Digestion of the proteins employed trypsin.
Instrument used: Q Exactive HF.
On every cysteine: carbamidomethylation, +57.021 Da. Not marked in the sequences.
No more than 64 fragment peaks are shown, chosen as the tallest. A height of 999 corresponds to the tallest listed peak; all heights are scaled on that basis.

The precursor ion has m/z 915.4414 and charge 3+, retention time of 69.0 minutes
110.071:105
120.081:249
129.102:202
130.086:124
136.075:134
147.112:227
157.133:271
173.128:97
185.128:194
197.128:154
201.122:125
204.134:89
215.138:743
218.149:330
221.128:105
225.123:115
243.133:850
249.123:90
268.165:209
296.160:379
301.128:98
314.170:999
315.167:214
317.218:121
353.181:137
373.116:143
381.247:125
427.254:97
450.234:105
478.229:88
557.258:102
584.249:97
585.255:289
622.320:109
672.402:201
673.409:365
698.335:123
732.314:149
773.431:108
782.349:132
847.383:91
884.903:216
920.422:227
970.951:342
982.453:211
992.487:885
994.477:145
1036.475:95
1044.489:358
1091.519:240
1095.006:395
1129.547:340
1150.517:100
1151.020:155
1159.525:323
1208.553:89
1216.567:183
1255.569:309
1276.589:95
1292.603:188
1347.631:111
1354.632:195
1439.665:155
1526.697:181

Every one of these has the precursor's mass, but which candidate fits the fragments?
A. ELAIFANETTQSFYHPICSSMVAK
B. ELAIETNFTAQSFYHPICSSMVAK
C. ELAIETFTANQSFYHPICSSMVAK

It is C, ELAIETFTANQSFYHPICSSMVAK. Ion types: b and y; matched: 14 for A, 16 for B and 19 for C.

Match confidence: very strong
What each peak is: 147.112 is y1 +K, 218.149 is y2 +A, 317.218 is y3 +V, 622.320 is y6 +SSM, 782.349 is y7 +C, 992.487 is y9 +PI, 1129.547 is y10 +H, 1292.603 is y11 +Y, 1439.665 is y12 +F, 1526.697 is y13 +S, 884.903 is y15^2 +NQ, 920.422 is y16^2 +A, 970.951 is y17^2 +T, 1044.489 is y18^2 +F, 1095.006 is y19^2 +T, 1159.525 is y20^2 +E, 243.133 is b2 +EL, 314.170 is b3 +A, 427.254 is b4 +I, 129.102 is y1-H2O, 130.086 is y1-NH3, 201.122 is y2-NH3, 1150.517 is y20-H2O^2, 1151.020 is y20-NH3^2, 225.123 is b2-H2O, 296.160 is b3-H2O, 1255.569 is b22-NH3^2, 215.138 is a2, 157.133 is LA-CO internal, 185.128 is LA internal, 221.128 is TF-CO internal, 249.123 is TF internal, 301.128 is YH internal, 110.071 is Imm-H, 120.081 is Imm-F, 136.075 is Imm-Y